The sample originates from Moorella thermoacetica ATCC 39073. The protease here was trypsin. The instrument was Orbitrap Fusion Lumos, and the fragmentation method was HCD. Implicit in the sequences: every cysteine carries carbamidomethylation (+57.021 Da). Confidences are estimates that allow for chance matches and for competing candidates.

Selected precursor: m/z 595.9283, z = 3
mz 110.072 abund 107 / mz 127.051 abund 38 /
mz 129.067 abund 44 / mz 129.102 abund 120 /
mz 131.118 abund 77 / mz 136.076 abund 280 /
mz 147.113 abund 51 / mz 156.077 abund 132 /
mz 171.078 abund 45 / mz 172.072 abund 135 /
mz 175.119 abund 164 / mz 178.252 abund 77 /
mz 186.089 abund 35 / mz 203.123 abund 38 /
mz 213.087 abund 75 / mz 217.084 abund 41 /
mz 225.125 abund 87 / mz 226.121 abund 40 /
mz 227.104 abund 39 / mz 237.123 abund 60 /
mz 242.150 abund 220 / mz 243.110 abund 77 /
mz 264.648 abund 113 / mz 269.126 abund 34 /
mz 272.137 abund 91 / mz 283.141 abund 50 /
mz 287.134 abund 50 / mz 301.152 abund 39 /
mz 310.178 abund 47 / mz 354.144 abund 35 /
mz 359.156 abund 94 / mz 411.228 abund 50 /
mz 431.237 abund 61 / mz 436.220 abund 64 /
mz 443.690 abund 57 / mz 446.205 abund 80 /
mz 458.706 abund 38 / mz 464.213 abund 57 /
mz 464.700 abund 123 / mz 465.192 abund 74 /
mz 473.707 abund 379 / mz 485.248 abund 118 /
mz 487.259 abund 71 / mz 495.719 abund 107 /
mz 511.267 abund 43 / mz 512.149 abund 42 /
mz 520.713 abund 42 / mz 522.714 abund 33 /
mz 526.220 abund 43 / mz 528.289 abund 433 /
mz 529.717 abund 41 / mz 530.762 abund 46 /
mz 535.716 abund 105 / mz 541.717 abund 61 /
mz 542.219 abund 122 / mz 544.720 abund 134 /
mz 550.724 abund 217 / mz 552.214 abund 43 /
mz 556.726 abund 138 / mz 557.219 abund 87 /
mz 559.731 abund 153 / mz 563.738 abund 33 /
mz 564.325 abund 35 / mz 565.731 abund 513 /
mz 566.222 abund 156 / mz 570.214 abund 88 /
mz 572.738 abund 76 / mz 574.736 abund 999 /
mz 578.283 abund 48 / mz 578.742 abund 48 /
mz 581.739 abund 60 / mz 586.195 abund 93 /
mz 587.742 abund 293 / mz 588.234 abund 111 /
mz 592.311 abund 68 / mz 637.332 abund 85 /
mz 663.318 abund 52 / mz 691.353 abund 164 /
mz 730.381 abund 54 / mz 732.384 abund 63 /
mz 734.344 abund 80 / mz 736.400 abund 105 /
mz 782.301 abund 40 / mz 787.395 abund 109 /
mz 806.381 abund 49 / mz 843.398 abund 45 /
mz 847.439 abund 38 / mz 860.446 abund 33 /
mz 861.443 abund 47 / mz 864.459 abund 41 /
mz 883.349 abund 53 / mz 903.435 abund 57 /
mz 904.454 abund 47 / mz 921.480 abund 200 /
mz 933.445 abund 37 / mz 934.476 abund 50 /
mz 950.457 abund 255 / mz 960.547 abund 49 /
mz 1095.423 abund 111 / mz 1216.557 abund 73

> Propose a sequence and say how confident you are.
- TDDTHPDTPDYPQQR - firm, 99%

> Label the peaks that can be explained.
y1 +R	175.119
y3 +QQ	431.237
y4 +P	528.289
y4++	264.648
y5 +Y	691.353
y6 +D	806.381
y7 +P	903.435
y10 +PDT	1216.557
b2 +TD	217.084
b5 +DTH	570.214
b7 +PD	782.301
b8 +T	883.349
b10 +PD	1095.423
y4-NH3	511.267
a5	542.219
imm(H)	110.072
imm(Y)	136.076
Likely also present: GNVGQVNYAAAK [z=2] - y1 147.113, b2 172.072, y6 637.332, y7 736.400, y8 864.459, y9 921.480